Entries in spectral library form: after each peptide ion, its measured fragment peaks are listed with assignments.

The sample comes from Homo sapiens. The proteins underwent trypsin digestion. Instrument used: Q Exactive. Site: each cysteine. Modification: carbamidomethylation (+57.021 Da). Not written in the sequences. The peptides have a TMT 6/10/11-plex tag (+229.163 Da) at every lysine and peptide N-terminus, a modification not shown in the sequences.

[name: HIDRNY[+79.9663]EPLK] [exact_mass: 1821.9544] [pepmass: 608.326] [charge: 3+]
mz RelativeIntensity label
110.071 1417 H immonium
115.086 424
136.075 646 Y immonium
155.081 438
155.126 1107
157.132 530
167.081 444
173.149 1953
175.118 595
175.156 837
182.092 529
183.149 463
184.096 442
186.153 1164
188.159 426
216.042 1258 Y(ph) immonium
222.157 960
230.170 10000 cleaved tag
248.180 790
339.234 1096 a1
343.254 484
367.228 2851 b1
367.709 588 b4-NH3++
376.224 658 b4++
376.275 5010 y1
379.247 948
424.731 788 b5-NH3++
432.294 504
433.244 823 b5++
458.281 508
471.313 604
473.327 755
480.312 1036 b2
489.358 1408 y2
497.339 491
542.349 780
559.378 601
574.835 545
575.671 1232 p-H3PO4+++
579.296 525
581.669 1796
586.411 4474 y3
594.356 605
595.339 2044 b3
605.283 828
612.366 419
614.817 1206 y7++
619.281 644 b7++
667.810 494 b8++
697.443 529 y4-H2O
715.455 428 y4
734.416 647 b4-NH3
735.435 401
777.430 473
784.934 566
785.441 710
785.937 1566
793.940 532
794.942 1050
834.921 632
848.455 663 b5-NH3
1074.512 395
1416.753 748
1434.757 467
Chance of being right: 99%

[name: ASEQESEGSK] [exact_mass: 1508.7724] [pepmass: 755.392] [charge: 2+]
mz RelativeIntensity label
112.371 520
115.613 549
133.495 606
137.709 626
145.060 588
152.937 551
156.886 573
173.149 782
175.118 981
186.153 876
211.009 2963
217.800 549
230.170 10000 cleaved tag
248.180 9992
264.057 555
273.211 2175 a1
284.185 589
290.837 602
298.363 679
301.206 2120 b1
338.020 561
360.243 1519 a2
376.275 1954 y1
388.238 1212 b2
410.355 600
415.373 747
436.710 611
489.287 1304 a3
517.279 1547 b3
520.328 2275 y3
617.344 1199 a4
645.340 1816 b4
655.150 692
667.076 612
695.380 741
727.470 747
736.404 1439 y5
746.387 1583 p-H2O++
774.383 1531 b5
990.456 1012 b7
997.220 679
1209.581 844 y9
1353.642 1036
1354.648 1371
1355.655 2312
Chance of being right: 99%

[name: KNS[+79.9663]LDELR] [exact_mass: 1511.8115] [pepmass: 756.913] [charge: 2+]
mz RelativeIntensity label
110.071 1486
112.087 1000 R-NH3 immonium
115.086 857
116.070 1013
158.092 1517 y1-NH3
158.129 685
158.136 800
159.133 1015
167.081 828
169.133 823
175.119 6594 y1
175.156 792
176.159 1578
188.159 1394
230.170 7703 cleaved tag
248.180 1602
271.176 924 y2-NH3
288.202 6362 y2
376.274 884
387.249 1114
399.234 1402 y3-H2O
417.244 6046 y3
460.259 844
473.327 1633
497.234 786
499.804 2384 b5-H3PO4++
508.810 1210
515.246 606 y4-NH3
523.298 780
532.272 688 y4
536.330 1136
550.328 658
559.328 1315
559.431 975 a1
564.325 1287 b6-H3PO4++
573.331 1131
587.426 2280 b1
645.355 1395 y5
658.396 939
677.907 1039
698.917 848
699.409 1042
701.468 1209 b2
707.922 10000 p-H3PO4++
714.377 737 y6-H3PO4
716.928 3773
770.491 1558 b3-H3PO4
773.489 995
828.418 1002 y7-H3PO4
840.475 784 a3
841.475 1079
998.600 3379 b5-H3PO4
1000.618 615
1016.611 1955
1099.643 752
1127.645 1292 b6-H3PO4
1145.651 669
1185.678 624
1197.682 640
1239.690 1810
1256.713 4539
1257.713 6291
1274.724 1285
1275.729 1607
Chance of being right: 99%